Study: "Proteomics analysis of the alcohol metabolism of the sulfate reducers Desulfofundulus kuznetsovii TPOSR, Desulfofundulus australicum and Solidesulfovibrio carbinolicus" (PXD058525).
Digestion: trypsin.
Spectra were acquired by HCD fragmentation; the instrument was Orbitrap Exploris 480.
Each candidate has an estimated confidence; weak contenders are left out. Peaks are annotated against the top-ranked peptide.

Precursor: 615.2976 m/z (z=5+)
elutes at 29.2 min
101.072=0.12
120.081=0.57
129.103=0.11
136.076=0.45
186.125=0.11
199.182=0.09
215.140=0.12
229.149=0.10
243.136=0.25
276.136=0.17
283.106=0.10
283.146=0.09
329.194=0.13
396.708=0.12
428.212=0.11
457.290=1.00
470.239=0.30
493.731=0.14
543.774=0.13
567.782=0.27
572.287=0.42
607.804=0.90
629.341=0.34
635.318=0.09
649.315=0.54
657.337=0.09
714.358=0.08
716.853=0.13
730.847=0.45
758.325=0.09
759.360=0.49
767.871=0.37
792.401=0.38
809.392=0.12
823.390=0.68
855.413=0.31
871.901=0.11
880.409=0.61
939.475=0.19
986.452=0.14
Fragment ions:
| m/z | ion |
|---|---|
| 457.290 | y4+ |
| 607.804 | y11++ |
| 823.390 | b14++ |
| 880.409 | b15++ |
| 120.081 | imm F |
| 649.315 | b11++ |
| 759.360 | b13++ |
| 136.076 | imm Y |
| 730.847 | b12++ |
| 572.287 | y10++ |
| 792.401 | y7+ |
| 629.341 | y6+ |
| 470.239 | y8++ |
| 567.782 | b10++ |
| 243.136 | int(IE) |
| 939.475 | y8+ |
| 276.136 | int(AGF) |
| 543.774 | y9++ |
| 215.140 | int(IE-CO) |
| 101.072 | imm Q |
| 396.708 | y7++ |
| 871.901 | b15-NH3++ |
| 129.103 | y1-H2O+ |
| 229.149 | y4++ |
| 657.337 | y12++ |
| 199.182 | a2+ |
| 714.358 | y13++ |
Peptide: LIEHSGRPEDYYGQNVAGFFYGDPGRK [0.90]
Mods: none | Error: -0.3 ppm | Matched intensity: 83% | Bonds covered: 13 of 26 | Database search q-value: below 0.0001 | Precursor neutral mass: 3071.452 Da | Order not shown by the fragments: L1-D10, G22-D23, P24-K27